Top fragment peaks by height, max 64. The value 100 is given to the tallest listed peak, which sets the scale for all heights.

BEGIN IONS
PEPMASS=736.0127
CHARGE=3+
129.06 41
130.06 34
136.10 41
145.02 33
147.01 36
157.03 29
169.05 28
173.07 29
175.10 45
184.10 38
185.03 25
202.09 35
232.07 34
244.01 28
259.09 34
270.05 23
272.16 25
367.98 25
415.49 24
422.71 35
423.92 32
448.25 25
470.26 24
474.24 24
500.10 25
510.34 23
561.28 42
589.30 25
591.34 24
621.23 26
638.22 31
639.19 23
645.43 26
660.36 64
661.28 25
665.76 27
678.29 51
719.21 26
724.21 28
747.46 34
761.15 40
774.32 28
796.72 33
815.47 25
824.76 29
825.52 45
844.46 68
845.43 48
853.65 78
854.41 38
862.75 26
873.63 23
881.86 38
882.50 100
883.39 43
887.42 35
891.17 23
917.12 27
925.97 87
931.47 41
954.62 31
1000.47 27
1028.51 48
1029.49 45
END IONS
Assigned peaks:
175.10	y1 +R
232.07	y2 +G
448.25	y4 +SE
561.28	y5 +L
660.36	y6 +V
747.46	y7 +S
844.46	y8 +P
422.71	y8++
931.47	y9 +S
1028.51	y10 +P
621.23	y19+++
145.02	b2 +SG
202.09	b3 +G
259.09	b4 +G
815.47	b11
638.22	b15++
157.03	y1-H2O
184.10	b3-H2O
589.30	b15-H3PO4++
661.28	y6 iso1
First choice: SGGGSGGGAARPVS[+79.9663]PSPSVLSEGR
Reliability: confident, 98%
Precursor mass error: -0.6 ppm
Protein: Calcium-dependent secretion activator 2 (Cadps2, Q8BYR5)
Residues: 48-71
Protein's organism: Mus musculus

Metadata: The sample was sourced from Mus musculus. The mass spectrometer was Orbitrap Fusion Lumos. MS2 resolution: low (0.5 m/z tolerance).